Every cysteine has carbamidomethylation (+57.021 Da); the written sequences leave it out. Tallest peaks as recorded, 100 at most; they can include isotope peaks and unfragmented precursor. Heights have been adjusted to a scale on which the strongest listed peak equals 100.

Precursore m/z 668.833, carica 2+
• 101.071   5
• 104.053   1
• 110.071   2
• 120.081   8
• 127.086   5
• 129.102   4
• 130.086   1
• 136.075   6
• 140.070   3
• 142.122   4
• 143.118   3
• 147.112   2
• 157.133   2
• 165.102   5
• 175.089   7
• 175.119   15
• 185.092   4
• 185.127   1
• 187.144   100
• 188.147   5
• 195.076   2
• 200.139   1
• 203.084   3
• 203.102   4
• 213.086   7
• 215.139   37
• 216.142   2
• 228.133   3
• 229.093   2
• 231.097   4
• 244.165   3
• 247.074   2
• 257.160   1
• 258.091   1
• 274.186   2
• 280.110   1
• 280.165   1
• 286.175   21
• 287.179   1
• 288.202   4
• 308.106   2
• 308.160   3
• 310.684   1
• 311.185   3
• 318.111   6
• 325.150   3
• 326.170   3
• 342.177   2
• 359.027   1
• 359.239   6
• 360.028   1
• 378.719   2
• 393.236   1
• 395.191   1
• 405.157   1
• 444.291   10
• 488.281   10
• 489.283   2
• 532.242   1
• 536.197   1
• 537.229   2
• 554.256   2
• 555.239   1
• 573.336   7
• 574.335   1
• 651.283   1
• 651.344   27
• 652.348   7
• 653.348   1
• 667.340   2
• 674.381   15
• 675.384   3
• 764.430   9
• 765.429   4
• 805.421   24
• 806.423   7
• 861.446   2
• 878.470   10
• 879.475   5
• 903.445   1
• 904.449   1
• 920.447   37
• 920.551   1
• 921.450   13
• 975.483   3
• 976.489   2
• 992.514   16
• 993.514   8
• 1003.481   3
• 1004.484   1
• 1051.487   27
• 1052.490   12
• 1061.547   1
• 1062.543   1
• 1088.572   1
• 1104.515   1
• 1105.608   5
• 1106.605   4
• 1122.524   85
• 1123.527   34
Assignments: immonium M 104.053 | internal IA-CO 157.133 | internal AM-CO 175.089 | y1 175.119 | internal IA 185.127 | a2 187.144 | a2 iso1 188.147 | internal AM 203.084 | internal SE(me)-CO 203.102 | internal SE(me)-H2O 213.086 | b2 215.139 | b2 iso1 216.142 | internal SE(me) 231.097 | internal MD 247.074 | y2-NH3 257.160 | y2 274.186 | b3 286.175 | b3 iso1 287.179 | internal AMD 318.111 | y4 444.291 | b5 532.242 | y6 674.381 | y6 iso1 675.384 | y7 805.421 | y7 iso1 806.423 | y8 920.447 | y8 iso1 921.450 | y9 1051.487 | y9 iso1 1052.490 | y10-H2O 1104.515 | y10 1122.524 | y10 iso1 1123.527
Best candidate: TIAMDMSE(me)GLVR (0.50); another sequence or form (0.50)

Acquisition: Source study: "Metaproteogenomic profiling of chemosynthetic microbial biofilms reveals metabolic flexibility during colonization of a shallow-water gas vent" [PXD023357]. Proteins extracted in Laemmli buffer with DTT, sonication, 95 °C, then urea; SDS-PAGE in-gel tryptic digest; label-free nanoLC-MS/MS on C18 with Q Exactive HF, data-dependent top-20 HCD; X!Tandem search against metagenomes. Experimental condition: organism: microbial mat metagenome (Epsilon- and Gammaproteobacteria); material: filamentous microbial biofilm; setting: shallow-water marine gas vent, about 3 m depth; extract: total protein, Laemmli buffer and urea, in-gel trypsin digest; method: label-free nanoLC-MS/MS, C18, Q Exactive HF, data-dependent acquisition. Proteins were proteolysed with trypsin.